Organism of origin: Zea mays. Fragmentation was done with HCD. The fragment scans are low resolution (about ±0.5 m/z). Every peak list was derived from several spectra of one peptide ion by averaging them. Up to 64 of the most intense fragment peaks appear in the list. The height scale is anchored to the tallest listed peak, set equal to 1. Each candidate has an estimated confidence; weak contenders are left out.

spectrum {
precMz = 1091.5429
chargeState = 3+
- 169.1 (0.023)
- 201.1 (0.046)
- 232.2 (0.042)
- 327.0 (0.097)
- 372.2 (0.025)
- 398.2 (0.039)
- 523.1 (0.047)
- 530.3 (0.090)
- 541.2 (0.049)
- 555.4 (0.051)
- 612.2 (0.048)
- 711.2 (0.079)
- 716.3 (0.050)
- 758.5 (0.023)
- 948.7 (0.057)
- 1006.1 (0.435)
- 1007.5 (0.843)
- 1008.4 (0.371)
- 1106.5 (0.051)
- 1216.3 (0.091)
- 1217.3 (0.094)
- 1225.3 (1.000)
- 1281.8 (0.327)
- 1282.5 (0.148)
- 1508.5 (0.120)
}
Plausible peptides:
#1 EQPGEAVLPASAVESNSDGLQSVPHGSVGAVAGR [90%]
Mods: none; Chemical formula: C137H222N42O51; Monoisotopic mass: 3271.6069 Da; Explained intensity: 88%; Order not shown by the fragments: E1-Q2, P3-E5, P9-S22, P24-G26, S27-V28, G29-A32, G33-R34
Peak labels:
1225.3  y26²⁺
1007.5  y11
1006.1  y32³⁺
1008.4  y11 M+1
1281.8  y27²⁺
1508.5  y32²⁺
327.0  a3
1216.3  y26-H2O²⁺
530.3  y6
711.2  b7
1106.5  y12
716.3  y8
541.2  b5
612.2  b6
523.1  b5-H2O
232.2  y2